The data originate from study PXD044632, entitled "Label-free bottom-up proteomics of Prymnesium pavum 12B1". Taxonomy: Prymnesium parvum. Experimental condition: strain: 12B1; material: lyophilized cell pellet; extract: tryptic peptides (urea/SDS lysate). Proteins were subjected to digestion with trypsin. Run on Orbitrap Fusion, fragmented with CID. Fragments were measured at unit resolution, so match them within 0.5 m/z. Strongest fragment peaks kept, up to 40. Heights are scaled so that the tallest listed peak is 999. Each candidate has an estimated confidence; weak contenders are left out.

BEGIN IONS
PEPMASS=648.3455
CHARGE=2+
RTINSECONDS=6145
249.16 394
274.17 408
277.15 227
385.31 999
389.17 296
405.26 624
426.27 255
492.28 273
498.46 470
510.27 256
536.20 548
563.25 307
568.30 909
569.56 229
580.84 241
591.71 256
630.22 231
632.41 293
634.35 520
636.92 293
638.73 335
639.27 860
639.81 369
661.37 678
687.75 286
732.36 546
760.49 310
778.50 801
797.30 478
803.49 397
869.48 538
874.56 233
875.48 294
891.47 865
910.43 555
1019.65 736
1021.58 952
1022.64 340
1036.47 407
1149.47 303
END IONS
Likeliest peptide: LYQLELM(+15.99)ELK (0.99)
Modified residues: oxidation on M7 | Molecular formula: C59H98N12O18S | Mass error: -6.0 ppm | Share of listed intensity explained: 42% | Bond coverage: 8 of 9 | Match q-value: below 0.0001 | Source protein: Chloroplast light harvesting protein (AB1Y20_023209, A0AB34JGA7) | Residues: 161-170 | Measured neutral mass: 1294.676 Da | Residues whose order the peaks leave open: E5-L6
Fragment matches: 891.47 -> y7 | 639.27 -> prec-H2O++ | 778.50 -> y6 | 1019.65 -> y8 | 405.26 -> b3 | 536.20 -> y4 | 1036.47 -> b8 | 249.16 -> a2 | 760.49 -> b6 | 1149.47 -> b9 | 389.17 -> y3 | 632.41 -> y5-NH3 | 510.27 -> y8++ | 591.71 -> y9++ | 874.56 -> y7-NH3 | 630.22 -> b5-NH3 | 277.15 -> b2